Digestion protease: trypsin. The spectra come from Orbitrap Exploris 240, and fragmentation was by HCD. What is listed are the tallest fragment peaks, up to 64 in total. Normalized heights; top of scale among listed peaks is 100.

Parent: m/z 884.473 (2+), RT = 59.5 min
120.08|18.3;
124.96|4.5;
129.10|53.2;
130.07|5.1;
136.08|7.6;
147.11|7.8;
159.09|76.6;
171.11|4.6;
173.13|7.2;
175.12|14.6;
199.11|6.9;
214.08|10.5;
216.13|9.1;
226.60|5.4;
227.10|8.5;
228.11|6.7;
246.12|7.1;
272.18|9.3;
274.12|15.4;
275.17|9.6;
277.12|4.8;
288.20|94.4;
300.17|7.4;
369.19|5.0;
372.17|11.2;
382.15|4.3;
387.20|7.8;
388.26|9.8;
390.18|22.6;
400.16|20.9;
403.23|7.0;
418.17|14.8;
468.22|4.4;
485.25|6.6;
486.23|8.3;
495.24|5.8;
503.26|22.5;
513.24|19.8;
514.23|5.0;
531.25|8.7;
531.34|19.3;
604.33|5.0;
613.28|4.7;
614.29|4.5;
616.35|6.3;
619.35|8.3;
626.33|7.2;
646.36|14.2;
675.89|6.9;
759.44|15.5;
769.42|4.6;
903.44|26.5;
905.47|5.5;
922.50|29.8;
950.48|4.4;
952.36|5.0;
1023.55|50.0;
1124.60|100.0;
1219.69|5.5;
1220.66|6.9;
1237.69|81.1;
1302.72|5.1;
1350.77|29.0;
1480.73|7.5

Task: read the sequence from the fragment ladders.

With a charge of 2+, the precursor at m/z 884.473 amounts to 1766.931 Da as a neutral molecule.

y ions, from the C-terminus, starting at water plus a proton (19.018):
y1 175.12: +156.10 = R
y2 288.20: +113.08 = L/I
y3 403.23: +115.03 = D
y5 646.36: +243.13 = perhaps D + K, or R + S (order unknown)
y6 759.44: +113.08 = L/I
y7 922.50: +163.06 = Y
y8 1023.55: +101.05 = T
y9 1124.60: +101.05 = T
y10 1237.69: +113.09 = L/I
y11 1350.77: +113.08 = L/I
Intact peptide (MH+) less the final y ion: 417.17 = an unread stretch

b series read N-terminus first; origin at a proton (1.007):
b(n) 418.17: +417.16 = an unread stretch
b(n) 1480.73: +1062.56 = an unread stretch
Interval from the last b ion to the full peptide (MH+ less H2O): 269.20 = perhaps L/I + R (order unknown)

The steps fix <417.16>LLTTYL<243.13>DLR, where a mass stands for residues that they leave open. Leu and Ile weigh the same, so both are written L.

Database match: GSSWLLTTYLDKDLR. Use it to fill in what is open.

Gap 417.16 -> GSSW (417.165)
Gap 243.13 -> DK (243.122)
The whole peptide comes to 1766.920 Da, against 1766.931 measured.

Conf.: high, 99%
Fragment annotation:
ion	m/z
imm Y	136.08
imm W	159.09
y1	175.12
b3-H2O	214.08
int(SW-CO)	246.12
int(WL-CO)	272.18
int(SW)	274.12
y2	288.20
int(WL)	300.17
int(SWL-H2O)	369.19
int(SWL)	387.20
a4	390.18
b4-H2O	400.16
y3	403.23
b4	418.17
b5-H2O	513.24
y10 2+	619.35
b6-H2O	626.33
y5	646.36
y11 2+	675.89
y6	759.44
y7	922.50
y8	1023.55
y9	1124.60
y10-NH3	1220.66
y10	1237.69
y11	1350.77
b13	1480.73